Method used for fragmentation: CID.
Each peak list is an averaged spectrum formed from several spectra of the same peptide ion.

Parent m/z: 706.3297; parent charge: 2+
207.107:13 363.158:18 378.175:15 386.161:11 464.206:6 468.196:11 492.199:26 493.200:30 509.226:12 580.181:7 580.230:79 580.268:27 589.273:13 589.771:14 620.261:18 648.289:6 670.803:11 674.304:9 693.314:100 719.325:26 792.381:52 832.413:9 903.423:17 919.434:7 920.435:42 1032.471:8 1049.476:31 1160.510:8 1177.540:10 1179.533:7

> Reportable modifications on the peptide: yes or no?
Yes, this peptide carries deamidation on N9 and carbamidomethylation on C10.

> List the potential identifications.
- AYQEQVISN(+0.98)C(+57.02)AK, probability 0.99

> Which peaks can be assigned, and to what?
207.107 [a2], 363.158 [b3], 378.175 [y3], 386.161 [int. QEQ], 464.206 [a4], 492.199 [b4], 493.200 [y4], 580.230 [y5], 580.268 [y10-H2O++], 589.273 [y10++], 589.771 [y10++ isotope], 620.261 [b5], 670.803 [y11++], 693.314 [y6], 719.325 [b6], 792.381 [y7], 832.413 [b7], 903.423 [y8-NH3], 919.434 [b8], 920.435 [y8], 1049.476 [y9], 1160.510 [y10-NH3], 1177.540 [y10]

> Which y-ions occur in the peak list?
y3, y4, y5, y6, y7, y8, y9, y10 and y11.